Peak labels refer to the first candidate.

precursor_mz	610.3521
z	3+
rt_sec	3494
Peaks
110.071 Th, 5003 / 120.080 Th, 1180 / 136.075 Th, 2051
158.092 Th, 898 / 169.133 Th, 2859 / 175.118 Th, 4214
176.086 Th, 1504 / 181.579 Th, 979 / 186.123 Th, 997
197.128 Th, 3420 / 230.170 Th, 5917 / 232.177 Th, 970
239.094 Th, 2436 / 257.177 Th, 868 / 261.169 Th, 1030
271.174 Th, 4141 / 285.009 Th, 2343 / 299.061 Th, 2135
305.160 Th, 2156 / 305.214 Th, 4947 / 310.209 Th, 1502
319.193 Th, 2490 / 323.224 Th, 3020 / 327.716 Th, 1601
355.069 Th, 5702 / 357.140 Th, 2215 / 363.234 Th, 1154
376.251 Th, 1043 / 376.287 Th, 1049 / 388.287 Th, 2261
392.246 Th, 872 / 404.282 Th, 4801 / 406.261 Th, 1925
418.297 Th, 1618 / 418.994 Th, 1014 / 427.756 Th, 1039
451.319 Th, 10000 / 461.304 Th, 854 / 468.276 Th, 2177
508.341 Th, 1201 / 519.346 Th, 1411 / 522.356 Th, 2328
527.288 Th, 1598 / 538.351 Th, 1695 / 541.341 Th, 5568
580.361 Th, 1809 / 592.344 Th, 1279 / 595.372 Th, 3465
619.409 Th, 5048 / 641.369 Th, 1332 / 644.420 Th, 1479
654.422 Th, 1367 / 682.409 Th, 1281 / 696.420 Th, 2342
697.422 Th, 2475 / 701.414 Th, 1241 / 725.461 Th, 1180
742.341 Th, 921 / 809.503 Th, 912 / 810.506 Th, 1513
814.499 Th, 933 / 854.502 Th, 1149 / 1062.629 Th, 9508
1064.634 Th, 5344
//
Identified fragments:
- y1 +K[+304.2071], 451.32
- y2 +A, 522.36
- y3 +P, 619.41
- y3(2+), 310.21
- b1 +[+304.2071]-V, 404.28
- b2 +H, 541.34
- b2(2+), 271.17
- b3 +L, 654.42
- b3(2+), 327.72
- b4 +A, 725.46
- b4(2+), 363.23
- b5 +E, 854.50
- b5(2+), 427.76
- a1, 376.29
- PSGD internal, 357.14
- H immonium, 110.07
- intact tag, 305.21
Suggested sequence: [+304.2071]-VHLAEPSGDPAK[+304.2071] [99%]
Calculated monoisotopic mass: 1828.0340 Da
Error: +0.3 ppm
Bonds covered: 8 of 11
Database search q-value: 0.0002
Protein match: 14 kDa phosphohistidine phosphatase (Phpt1, Q9DAK9)
Protein's organism: Mus musculus
Precursor neutral mass: 1828.034 Da

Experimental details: The origin of the sample is Mus musculus. Conditions of this sample: material: chondrocytes; extract: total protein (unenriched); fraction: 03. Digestion enzyme: trypsin. Instrument for these spectra: Orbitrap Fusion Lumos.